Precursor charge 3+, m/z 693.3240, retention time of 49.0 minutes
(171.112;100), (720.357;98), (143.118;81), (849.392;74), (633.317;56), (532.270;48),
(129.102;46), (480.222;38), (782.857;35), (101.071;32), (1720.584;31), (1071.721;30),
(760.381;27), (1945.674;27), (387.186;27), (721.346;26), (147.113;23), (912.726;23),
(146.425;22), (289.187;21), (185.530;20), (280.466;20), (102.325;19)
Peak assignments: 147.113: y1 +K, 289.187: y3 +AA, 532.270: y6 +GAD, 633.317: y7 +T, 720.357: y8 +S, 849.392: y9 +E, 782.857: y16²⁺, 171.112: b2 +VA, 129.102: y1-H2O, 387.186: y4-NH3, 480.222: y10-H2O²⁺, 143.118: a2, 101.071: immonium Q
Putative peptide: VAEDVKSEDGAQESTGADAAK [very likely, 90%]
Elemental formula: C83H136N24O38 | Mass error: +2.6 ppm | Cleavages seen: 8 of 20 | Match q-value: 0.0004 | Neutral mass: 2076.950 Da | Order not shown by the fragments: V1-A2, E3-V5, K6-Q12, G16-D18

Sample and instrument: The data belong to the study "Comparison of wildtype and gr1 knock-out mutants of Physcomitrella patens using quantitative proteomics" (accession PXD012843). Sample organism: Physcomitrium patens. Peptides were generated by digestion with trypsin. The peptide ions were fragmented by HCD; the mass spectrometer was Q Exactive.